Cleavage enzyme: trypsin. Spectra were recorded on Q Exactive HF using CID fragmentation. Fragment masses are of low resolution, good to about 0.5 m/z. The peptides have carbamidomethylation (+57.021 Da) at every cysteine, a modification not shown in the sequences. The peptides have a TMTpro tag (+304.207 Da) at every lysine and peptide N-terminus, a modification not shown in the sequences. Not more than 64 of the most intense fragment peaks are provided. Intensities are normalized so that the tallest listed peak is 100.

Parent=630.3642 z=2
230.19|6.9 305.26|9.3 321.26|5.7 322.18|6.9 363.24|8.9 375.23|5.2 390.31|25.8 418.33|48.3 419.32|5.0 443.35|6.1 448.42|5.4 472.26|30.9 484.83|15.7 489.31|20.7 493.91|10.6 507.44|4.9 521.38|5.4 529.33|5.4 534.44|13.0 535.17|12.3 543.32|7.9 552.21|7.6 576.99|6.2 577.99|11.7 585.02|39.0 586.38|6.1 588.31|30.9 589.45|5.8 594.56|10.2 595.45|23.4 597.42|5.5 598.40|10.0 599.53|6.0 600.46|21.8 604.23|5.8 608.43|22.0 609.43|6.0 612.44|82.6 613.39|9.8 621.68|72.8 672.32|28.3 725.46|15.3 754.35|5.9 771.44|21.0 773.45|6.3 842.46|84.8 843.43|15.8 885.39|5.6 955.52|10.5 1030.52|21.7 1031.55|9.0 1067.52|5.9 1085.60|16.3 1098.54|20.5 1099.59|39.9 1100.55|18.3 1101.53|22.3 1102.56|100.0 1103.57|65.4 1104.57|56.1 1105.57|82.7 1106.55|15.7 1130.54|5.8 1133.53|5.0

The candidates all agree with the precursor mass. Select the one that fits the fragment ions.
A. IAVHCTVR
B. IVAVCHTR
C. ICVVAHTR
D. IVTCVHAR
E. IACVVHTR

A = IAVHCTVR. Matched b and y fragment ions: 15 for A, 6 for B, 5 for C, 6 for D and 6 for E.

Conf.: 0.99
Annotation: 375.23 [y3], 535.17 [y4], 672.32 [y5], 771.44 [y6], 842.46 [y7], 418.33 [b1], 489.31 [b2], 588.31 [b3], 725.46 [b4], 363.24 [b4^2+], 885.39 [b5], 493.91 [b6^2+], 1085.60 [b7], 543.32 [b7^2+], 754.35 [y6-NH3], 1067.52 [b7-H2O], 390.31 [a1], 621.68 [prec-H2O^2+], 419.32 [b1 iso1], 589.45 [b3 iso1], 843.43 [y7 iso1]